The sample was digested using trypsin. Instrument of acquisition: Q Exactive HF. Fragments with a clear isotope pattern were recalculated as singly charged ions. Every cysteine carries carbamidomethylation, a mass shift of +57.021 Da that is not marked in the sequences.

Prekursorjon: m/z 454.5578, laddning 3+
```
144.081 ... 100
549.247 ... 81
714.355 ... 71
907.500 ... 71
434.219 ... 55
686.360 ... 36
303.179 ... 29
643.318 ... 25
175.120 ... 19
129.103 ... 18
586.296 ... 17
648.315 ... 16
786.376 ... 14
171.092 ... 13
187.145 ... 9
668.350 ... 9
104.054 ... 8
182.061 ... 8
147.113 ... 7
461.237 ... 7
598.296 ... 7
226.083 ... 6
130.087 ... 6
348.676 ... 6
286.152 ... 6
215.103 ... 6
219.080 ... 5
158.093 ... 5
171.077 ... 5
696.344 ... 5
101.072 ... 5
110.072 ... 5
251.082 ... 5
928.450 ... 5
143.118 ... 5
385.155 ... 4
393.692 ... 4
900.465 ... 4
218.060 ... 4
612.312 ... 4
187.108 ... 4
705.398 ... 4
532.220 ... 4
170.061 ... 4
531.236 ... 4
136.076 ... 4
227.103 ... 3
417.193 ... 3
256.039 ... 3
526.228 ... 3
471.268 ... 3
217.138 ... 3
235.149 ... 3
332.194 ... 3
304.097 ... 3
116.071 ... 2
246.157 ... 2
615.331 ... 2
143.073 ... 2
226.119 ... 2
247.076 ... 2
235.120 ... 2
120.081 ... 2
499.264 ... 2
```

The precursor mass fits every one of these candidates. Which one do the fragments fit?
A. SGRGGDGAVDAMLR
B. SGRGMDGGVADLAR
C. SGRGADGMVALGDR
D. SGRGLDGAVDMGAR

(D)

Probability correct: 0.99
Identified fragments: 549.247 y5, 714.355 b8, 434.219 y4, 686.360 a8, 303.179 y3, 643.318 b7, 175.120 y1, 586.296 b6, 648.315 y6, 104.054 imm(M), 348.676 b8-H2O 2+, 286.152 y3-NH3, 215.103 internal VD, 219.080 internal DM-CO, 158.093 y1-NH3, 696.344 b8-H2O, 928.450 b10, 187.108 internal VD-CO, 532.220 y5-NH3, 531.236 y5-H2O, 417.193 y4-NH3, 471.268 b5, 304.097 internal DMG, 246.157 y2, 247.076 internal DM